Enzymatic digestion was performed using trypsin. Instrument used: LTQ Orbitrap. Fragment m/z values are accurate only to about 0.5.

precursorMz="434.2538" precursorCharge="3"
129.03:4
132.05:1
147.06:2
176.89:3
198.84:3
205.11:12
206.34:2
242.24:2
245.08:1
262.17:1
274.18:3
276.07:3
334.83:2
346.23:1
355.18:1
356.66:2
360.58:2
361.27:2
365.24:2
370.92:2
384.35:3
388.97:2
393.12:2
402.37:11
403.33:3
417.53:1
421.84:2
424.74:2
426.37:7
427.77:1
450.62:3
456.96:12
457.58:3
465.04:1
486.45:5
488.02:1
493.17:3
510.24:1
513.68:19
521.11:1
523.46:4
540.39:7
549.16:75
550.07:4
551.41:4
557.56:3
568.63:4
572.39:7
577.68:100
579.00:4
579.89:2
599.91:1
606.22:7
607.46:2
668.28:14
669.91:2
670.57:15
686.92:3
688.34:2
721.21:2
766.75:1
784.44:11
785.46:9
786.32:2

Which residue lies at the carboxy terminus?
Arginine (R).

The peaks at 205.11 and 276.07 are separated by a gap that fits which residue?
Observed 70.96, residue mass 71.04, matched to alanine (A).

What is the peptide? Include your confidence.
FGAIKPDGIQVR
P(correct): 0.99
Not ruled out: n/a

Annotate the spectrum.
b2 = 205.11, y2 = 274.18, b3 = 276.07, y3 = 402.37, y3 isotope = 403.33, y8++ = 456.96, y9++ = 513.68, y10++ = 549.16, y5 = 572.39, y11++ = 577.68, y7 = 784.44

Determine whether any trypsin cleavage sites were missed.
No site was missed.